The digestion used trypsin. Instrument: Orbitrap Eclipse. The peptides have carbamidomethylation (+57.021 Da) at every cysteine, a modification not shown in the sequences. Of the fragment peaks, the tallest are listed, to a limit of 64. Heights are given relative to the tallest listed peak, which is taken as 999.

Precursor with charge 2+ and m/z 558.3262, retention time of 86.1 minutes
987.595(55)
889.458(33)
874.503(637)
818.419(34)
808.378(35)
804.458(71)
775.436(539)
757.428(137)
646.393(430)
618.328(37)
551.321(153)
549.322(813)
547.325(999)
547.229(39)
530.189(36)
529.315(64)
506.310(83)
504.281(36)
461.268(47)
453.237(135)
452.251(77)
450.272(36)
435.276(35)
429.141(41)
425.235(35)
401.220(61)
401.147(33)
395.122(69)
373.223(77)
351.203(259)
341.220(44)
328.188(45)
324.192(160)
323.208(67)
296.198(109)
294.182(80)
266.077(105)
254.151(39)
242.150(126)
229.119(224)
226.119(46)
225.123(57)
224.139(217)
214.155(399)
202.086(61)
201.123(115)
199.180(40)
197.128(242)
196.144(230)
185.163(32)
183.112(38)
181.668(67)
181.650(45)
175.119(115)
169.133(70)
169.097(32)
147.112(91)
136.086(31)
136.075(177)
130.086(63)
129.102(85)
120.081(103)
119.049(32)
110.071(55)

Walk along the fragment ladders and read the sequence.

The precursor is at m/z 558.3262, its charge is 2+, and its neutral mass is 1114.638 Da.

Series: y; read from: C-terminus; start: water plus a proton (19.018):
y1 147.112: +128.094 = K
y2 294.182: +147.070 = F
y3 351.203: +57.021 = G
y4 450.272: +99.069 = V
y5 547.325: +97.053 = P
y6 646.393: +99.068 = V
y7 775.436: +129.043 = E
y8 874.503: +99.067 = V
y9 987.595: +113.092 = L/I
End of the y ladder to MH+: 128.05 = Q

From the N-terminus, the b series, with one proton (1.007) as its origin:
b2 242.150: +241.143 = a gap (could be L/I + Q, in either order)
b3 341.220: +99.070 = V

The match is the peptide QLVEVPVGFK. Its calculated mass is 1114.639 Da. The mass differences alone cannot distinguish L from I.

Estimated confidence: confident
Peak labels: {"547.325": "y5+", "549.322": "prec-H2O++", "874.503": "y8+", "775.436": "y7+", "646.393": "y6+", "214.155": "a2+", "351.203": "y3+", "197.128": "internal-VP", "229.119": "internal-VE", "224.139": "b2-H2O+", "324.192": "b3-NH3+", "551.321": "b5-H2O+", "757.428": "y7-H2O+", "453.237": "b4-NH3+", "242.150": "b2+", "201.123": "internal-VE-CO", "296.198": "internal-VPV", "120.081": "immonium F", "147.112": "y1+", "129.102": "y1-H2O+", "294.182": "y2+", "452.251": "b4-H2O+", "804.458": "b8-H2O+", "169.133": "internal-VP-CO", "323.208": "b3-H2O+", "130.086": "y1-NH3+", "401.220": "internal-PVGF", "225.123": "b2-NH3+", "987.595": "y9+", "328.188": "internal-VEV", "341.220": "b3+", "254.151": "internal-PVG", "450.272": "y4+"}